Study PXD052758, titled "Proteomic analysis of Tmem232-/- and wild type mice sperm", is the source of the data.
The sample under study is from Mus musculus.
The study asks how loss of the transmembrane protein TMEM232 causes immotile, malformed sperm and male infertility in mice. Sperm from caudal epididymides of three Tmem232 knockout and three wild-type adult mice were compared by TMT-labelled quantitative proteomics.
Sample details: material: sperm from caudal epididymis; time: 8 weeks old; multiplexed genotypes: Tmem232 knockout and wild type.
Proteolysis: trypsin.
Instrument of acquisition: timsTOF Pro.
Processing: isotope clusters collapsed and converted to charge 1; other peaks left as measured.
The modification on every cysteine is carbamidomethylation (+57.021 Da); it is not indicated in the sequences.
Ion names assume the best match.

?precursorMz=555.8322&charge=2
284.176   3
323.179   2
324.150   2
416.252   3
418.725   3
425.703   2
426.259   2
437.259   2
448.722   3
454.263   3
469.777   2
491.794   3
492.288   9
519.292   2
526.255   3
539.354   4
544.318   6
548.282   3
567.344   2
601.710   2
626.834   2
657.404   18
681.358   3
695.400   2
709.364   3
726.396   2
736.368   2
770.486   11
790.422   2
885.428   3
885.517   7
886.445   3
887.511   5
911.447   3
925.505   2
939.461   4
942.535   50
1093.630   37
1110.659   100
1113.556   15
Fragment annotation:
324.150 b3-NH3
416.252 b8-H2O++
454.263 b4
491.794 y9++
657.404 y6
770.486 y7
1110.659 precursor
Candidates, best first: {"KDPLPAVKSR": 0.90}
Modified residues: none; Theoretical neutral mass: 1109.6557 Da; Precursor error: -5.3 ppm; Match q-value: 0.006; From protein: Ensconsin (Map7, O88735); Residues: 384-393; Taxon: Mus musculus; Observed mass: 1109.650 Da; Order taken from the database: D2-P3, P5-R10